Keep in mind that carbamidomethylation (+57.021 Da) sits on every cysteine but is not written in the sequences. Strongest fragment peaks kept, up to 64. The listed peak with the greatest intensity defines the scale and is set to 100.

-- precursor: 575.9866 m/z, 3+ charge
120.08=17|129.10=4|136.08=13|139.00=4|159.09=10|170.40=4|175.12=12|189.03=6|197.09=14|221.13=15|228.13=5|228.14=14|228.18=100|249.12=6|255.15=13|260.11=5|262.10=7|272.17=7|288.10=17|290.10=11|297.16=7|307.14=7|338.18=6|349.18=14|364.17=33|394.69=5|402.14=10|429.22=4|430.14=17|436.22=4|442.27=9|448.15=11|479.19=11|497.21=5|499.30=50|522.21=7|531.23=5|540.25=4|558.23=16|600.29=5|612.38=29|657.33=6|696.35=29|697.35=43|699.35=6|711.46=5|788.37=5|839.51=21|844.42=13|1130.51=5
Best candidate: TFWGPAQVGAVLGAVPR (prob. 99%)
PTMs: none; Precursor error: +1.0 ppm; Intensity explained: 30%; Bonds covered: 8 of 16; Precursor neutral mass: 1724.938 Da; Stretches of unproven order: T1-F2, W3-Q7, G9-V11, A14-V15
Marked peaks:
* 175.12 = y1
* 272.17 = y2
* 442.27 = y4
* 499.30 = y5
* 612.38 = y6
* 839.51 = y9
* 249.12 = b2
* 788.37 = b7
* 255.15 = y2-NH3
* 221.13 = a2
* 228.13 = VGA internal
* 297.16 = PAQ internal
* 120.08 = immonium F
* 159.09 = immonium W

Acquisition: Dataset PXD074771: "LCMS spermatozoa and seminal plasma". The sample originates from Equus caballus. Recorded for this sample: material: seminal plasma. Peptides were produced with trypsin as the protease. Mass spectrometer: Q Exactive HF. Fragmentation method: HCD.